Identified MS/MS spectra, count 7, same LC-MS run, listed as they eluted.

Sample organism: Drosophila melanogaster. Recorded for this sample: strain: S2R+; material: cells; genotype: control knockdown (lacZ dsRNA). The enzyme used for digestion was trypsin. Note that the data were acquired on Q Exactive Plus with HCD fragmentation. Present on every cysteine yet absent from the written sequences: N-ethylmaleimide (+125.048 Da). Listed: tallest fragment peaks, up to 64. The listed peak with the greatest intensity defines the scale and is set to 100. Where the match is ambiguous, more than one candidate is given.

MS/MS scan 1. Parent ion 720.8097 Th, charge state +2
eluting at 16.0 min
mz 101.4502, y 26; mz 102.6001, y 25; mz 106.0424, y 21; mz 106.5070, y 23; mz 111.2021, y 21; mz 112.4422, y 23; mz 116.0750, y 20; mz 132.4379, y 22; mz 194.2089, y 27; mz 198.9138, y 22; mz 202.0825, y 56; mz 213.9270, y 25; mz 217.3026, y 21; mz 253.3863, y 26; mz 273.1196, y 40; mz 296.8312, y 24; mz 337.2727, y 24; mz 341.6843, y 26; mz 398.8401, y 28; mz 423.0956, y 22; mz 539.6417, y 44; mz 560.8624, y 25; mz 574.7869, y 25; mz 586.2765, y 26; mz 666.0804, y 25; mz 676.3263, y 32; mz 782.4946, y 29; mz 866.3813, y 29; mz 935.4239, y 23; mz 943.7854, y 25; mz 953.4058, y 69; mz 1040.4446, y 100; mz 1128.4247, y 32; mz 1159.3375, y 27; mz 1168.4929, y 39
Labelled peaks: y10 at 866.3813, y11 at 953.4058, y12 at 1040.4446, y13 at 1168.4929, b2 at 202.0825, b3 at 273.1196
Ranked matches:
1) NSAQSSGSGSGAGMSR	good
Molecular formula: C52H89N21O25S | Calculated mass: 1439.6059 Da

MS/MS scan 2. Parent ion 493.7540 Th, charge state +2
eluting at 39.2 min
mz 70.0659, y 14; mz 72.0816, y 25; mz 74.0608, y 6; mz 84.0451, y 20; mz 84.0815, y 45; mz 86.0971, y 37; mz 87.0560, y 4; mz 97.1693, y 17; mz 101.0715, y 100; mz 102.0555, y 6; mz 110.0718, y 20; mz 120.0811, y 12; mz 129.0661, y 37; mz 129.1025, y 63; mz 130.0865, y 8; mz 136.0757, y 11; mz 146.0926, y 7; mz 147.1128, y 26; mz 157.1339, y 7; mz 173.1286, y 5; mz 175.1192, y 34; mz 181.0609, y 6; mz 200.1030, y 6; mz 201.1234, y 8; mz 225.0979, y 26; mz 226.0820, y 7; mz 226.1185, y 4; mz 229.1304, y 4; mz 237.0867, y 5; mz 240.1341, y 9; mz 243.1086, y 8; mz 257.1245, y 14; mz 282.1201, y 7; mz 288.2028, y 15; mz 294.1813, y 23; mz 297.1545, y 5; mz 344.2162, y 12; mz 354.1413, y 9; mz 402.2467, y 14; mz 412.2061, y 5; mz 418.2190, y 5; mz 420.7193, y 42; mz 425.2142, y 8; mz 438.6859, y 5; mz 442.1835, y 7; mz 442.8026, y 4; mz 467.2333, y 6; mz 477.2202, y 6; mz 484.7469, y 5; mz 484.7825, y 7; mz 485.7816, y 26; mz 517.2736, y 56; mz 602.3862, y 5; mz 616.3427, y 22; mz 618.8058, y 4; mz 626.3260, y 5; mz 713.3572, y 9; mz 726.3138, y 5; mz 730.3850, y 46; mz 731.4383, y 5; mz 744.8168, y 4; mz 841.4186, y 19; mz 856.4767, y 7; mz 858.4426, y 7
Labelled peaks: y1 at 175.1192, y2 at 288.2028, y3 at 402.2467, y4 at 517.2736, y5 at 616.3427, y6 at 730.3850, y7 at 858.4426, b2 at 129.0661, b3 at 257.1245, y6-17 at 713.3572, y7-17 at 841.4186, y7-18^2 at 420.7193, b4-17 at 354.1413, a2 at 101.0715, a3 at 229.1304, precursor-18^2 at 484.7469, int(AQ) at 200.1030, int(QN) at 243.1086, immonium V at 72.0816, immonium Q-17 at 84.0451, immonium L/I at 86.0971, immonium N at 87.0560
Ranked matches:
1) GAQNVDNLR	firm
Molecular formula: C39H67N15O15 | Calculated mass: 985.4941 Da | From protein: Methionine--tRNA ligase, cytoplasmic (MetRS, A1ZBE9)

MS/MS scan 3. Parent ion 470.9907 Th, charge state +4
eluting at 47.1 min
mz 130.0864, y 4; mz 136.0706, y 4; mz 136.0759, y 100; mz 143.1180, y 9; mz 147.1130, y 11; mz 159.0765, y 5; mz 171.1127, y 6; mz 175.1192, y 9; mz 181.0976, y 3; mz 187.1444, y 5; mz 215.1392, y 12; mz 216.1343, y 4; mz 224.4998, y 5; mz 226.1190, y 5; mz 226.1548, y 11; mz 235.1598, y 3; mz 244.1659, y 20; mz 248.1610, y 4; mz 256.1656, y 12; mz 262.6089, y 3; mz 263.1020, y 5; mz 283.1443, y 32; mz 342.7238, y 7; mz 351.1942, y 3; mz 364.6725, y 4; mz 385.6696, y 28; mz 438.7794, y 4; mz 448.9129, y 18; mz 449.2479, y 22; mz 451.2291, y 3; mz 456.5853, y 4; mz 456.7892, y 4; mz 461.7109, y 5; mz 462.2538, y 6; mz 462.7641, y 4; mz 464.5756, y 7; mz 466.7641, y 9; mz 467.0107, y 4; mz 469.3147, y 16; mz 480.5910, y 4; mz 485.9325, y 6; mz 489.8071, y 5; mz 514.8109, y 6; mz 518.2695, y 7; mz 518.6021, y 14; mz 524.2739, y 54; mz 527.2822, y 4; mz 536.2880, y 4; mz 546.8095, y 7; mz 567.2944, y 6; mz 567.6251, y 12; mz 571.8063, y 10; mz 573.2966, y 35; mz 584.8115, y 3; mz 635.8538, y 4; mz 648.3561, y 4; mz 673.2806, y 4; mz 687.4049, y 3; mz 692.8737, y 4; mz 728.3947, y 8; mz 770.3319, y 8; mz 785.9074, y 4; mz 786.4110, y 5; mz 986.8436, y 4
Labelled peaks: y1 at 147.1130, y2 at 244.1659, y4 at 469.3147, y4^2 at 235.1598, y6^2 at 342.7238, y9^2 at 536.2880, y10^2 at 571.8063, y11^2 at 635.8538, y12^2 at 692.8737, y12^3 at 462.2538, y13^2 at 728.3947, y13^3 at 485.9325, y14^2 at 785.9074, y14^3 at 524.2739, y15^3 at 573.2966, y1-17 at 130.0864, y2-18 at 226.1548, y8-18^2 at 462.7641, y9-18^2 at 527.2822, a2 at 283.1443, int(SK) at 216.1343, int(FD) at 263.1020, immonium Y at 136.0759, y14^2 13C at 786.4110
Ranked matches:
1) YFDANKAEEESKPKPK	firm
Molecular formula: C84H129N21O28 | Calculated mass: 1879.9316 Da | From protein: Nucleolar protein 6 (Mat89Ba, Q8IH00)

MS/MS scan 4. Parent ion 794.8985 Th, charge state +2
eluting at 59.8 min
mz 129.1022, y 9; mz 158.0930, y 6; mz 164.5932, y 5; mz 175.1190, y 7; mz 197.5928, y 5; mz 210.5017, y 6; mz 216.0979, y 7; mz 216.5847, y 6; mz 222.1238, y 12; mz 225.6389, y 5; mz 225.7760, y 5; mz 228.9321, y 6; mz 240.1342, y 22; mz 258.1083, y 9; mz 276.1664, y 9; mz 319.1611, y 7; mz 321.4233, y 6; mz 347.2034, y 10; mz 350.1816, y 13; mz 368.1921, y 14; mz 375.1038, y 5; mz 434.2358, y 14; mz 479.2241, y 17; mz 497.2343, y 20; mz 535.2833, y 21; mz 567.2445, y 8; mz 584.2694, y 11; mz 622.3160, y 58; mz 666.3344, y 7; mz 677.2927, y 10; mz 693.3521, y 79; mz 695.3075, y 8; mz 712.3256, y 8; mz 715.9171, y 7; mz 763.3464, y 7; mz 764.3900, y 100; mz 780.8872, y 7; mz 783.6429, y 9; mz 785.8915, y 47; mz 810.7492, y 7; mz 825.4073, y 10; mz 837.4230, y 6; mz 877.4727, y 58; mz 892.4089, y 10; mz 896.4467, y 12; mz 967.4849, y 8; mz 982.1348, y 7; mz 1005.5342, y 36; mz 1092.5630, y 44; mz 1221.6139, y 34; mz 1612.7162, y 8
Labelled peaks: y1 at 175.1190, y2 at 276.1664, y3 at 347.2034, y4 at 434.2358, y5 at 535.2833, y6 at 622.3160, y7 at 693.3521, y8 at 764.3900, y9 at 877.4727, y10 at 1005.5342, y11 at 1092.5630, y12 at 1221.6139, b2 at 240.1342, b3 at 368.1921, b4 at 497.2343, b5 at 584.2694, b6 at 712.3256, b7 at 825.4073, b8 at 896.4467, b9 at 967.4849, y1-17 at 158.0930, y13-18^2 at 666.3344, b2-18 at 222.1238, b3-18 at 350.1816, b4-18 at 479.2241, b5-17 at 567.2445, precursor-18^2 at 785.8915, int(SQ) at 216.0979, int(QE) at 258.1083
Ranked matches:
1) (-17.03)-QKQESQLAASTSATR	firm
Molecular formula: C64H109N21O26 | Calculated mass: 1587.7853 Da | From protein: Golgi microtubule-associated protein, isoform D (Gmap, A0A4D6K5M0)

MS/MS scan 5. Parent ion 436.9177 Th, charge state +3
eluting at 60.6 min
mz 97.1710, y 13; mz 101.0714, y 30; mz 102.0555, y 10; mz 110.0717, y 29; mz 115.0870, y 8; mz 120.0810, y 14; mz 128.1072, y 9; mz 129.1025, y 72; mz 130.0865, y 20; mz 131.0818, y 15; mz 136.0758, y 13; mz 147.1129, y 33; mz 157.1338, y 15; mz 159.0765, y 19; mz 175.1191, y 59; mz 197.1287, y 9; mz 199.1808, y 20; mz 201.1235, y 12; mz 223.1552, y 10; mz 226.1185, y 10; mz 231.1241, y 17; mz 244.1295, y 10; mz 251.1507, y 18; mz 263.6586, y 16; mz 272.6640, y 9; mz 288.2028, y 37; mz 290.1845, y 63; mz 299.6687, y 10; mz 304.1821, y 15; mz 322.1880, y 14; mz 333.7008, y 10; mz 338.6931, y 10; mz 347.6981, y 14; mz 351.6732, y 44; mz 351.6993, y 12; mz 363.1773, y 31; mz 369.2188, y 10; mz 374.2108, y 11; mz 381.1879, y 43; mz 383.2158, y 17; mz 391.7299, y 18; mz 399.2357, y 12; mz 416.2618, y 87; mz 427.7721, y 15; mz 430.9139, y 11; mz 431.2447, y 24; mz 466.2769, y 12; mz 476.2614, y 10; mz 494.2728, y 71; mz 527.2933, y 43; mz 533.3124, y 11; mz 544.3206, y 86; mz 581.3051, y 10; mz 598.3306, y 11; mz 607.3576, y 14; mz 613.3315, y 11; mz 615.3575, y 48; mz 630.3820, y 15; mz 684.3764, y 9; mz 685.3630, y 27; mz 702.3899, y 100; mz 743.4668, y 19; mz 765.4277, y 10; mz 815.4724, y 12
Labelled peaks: y1 at 175.1191, y2 at 288.2028, y3 at 416.2618, y4 at 544.3206, y4^2 at 272.6640, y5 at 615.3575, y6 at 702.3899, y6^2 at 351.6993, y7 at 815.4724, y9^2 at 533.3124, b2 at 244.1295, b3 at 381.1879, b4 at 494.2728, b5 at 607.3576, b5^2 at 304.1821, b6^2 at 347.6981, b7 at 765.4277, b7^2 at 383.2158, y3-17 at 399.2357, y4-17 at 527.2933, y5-17 at 598.3306, y5-17^2 at 299.6687, y6-18 at 684.3764, y6-17 at 685.3630, b2-18 at 226.1185, b3-18 at 363.1773, b4-18 at 476.2614, b6-18^2 at 338.6931, b7-18^2 at 374.2108, a4 at 466.2769, precursor-18^3 at 430.9139, precursor-17^3 at 431.2447, int(SA-28) at 131.0818, int(SA) at 159.0765, int(LS) at 201.1235, int(HI-28) at 223.1552, int(HI) at 251.1507, immonium Q at 101.0714, immonium H at 110.0717
Ranked matches:
1) DKHILSAQQLR	firm
Molecular formula: C56H97N19O17 | Calculated mass: 1307.7310 Da

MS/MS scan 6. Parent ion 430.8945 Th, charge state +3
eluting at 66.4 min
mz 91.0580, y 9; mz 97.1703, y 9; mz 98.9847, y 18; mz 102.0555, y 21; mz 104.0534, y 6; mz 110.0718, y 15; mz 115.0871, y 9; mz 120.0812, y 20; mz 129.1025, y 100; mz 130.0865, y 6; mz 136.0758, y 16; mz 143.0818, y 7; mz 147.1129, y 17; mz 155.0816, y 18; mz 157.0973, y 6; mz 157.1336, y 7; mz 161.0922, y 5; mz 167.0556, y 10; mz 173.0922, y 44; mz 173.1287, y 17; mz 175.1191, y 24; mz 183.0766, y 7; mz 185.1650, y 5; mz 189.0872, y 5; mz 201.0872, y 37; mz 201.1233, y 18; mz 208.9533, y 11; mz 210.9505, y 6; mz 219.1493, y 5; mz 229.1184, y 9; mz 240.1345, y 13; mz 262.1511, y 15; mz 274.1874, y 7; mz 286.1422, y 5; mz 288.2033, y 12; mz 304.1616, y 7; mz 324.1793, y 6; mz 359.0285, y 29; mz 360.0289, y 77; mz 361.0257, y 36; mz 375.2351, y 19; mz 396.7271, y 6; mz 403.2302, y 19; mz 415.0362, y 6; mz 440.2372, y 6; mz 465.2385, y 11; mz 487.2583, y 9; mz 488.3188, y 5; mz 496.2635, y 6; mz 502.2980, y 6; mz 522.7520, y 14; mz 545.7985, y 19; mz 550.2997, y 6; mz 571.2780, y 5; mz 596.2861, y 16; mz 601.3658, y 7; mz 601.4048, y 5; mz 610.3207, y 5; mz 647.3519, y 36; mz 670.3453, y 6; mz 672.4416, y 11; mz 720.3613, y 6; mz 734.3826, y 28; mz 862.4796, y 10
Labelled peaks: y1 at 175.1191, y2 at 304.1616, y3 at 403.2302, y4 at 550.2997, y5 at 647.3519, y5^2 at 324.1793, y6 at 734.3826, y7 at 862.4796, y8^2 at 496.2635, y9^2 at 545.7985, y10^2 at 610.3207, b2 at 201.0872, y8-18^2 at 487.2583, b2-18 at 183.0766, a2 at 173.0922, immonium E at 102.0555, immonium F at 120.0812
Ranked matches:
1) AEVEKSPFVER	firm
Molecular formula: C57H91N15O19 | Calculated mass: 1289.6616 Da | From protein: Heat shock protein 83 (Gp93, Q9VAY2)
Probable co-eluting peptide: GVEAHNPNAYVMHAGR, 4+, precursor 431.46. Ions: b2 at 157.0973, b3 at 286.1422, y4 at 440.2372, y5 at 571.2780, y6 at 670.3453

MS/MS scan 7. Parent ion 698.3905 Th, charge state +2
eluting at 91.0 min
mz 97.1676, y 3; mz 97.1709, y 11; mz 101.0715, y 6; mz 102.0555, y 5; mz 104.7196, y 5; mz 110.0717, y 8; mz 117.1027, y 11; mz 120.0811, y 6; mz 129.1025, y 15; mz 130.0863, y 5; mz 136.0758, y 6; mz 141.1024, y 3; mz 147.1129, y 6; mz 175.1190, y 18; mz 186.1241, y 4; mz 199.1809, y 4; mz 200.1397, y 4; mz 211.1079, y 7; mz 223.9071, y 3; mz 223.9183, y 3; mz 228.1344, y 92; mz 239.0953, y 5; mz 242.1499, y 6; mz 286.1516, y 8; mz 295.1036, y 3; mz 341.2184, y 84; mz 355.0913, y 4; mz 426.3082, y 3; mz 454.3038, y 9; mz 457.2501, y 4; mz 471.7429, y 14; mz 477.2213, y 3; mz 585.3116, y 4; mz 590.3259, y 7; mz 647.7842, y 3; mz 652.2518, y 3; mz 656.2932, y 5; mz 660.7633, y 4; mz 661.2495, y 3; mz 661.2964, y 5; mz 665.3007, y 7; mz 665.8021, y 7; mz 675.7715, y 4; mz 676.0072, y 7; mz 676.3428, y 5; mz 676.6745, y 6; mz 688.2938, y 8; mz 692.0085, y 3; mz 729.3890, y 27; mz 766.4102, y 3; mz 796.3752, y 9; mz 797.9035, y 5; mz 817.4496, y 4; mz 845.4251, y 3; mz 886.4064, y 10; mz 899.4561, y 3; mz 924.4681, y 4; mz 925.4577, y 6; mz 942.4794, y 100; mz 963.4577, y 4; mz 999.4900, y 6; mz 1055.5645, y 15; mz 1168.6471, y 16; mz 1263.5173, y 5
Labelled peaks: y1 at 147.1129, y8 at 845.4251, y9 at 942.4794, y9^2 at 471.7429, y10 at 1055.5645, y11 at 1168.6471, b2 at 228.1344, b3 at 341.2184, b4 at 454.3038, y1-18 at 129.1025, y1-17 at 130.0863, y9-17 at 925.4577, b2-17 at 211.1079, b9-17^2 at 457.2501, a2 at 200.1397, a4 at 426.3082, int(QI) at 242.1499, int(PGANH) at 477.2213, immonium Q at 101.0715, immonium H at 110.0717, immonium Y at 136.0758
Ranked matches:
1) VQIIPGANHGYVK	good
Molecular formula: C64H102N18O17 | Calculated mass: 1394.7670 Da | From protein: Uncharacterized protein DmX (Rbcn-3A, Q24593)
Probable co-eluting peptide: EYRPDGPALQSM(+15.99)PSEQIR, 3+, precursor 697.34. Ions: y1 at 175.1190, b5 at 661.2964, y6 at 729.3890, b8 at 886.4064, y8 at 963.4577, b9 at 999.4900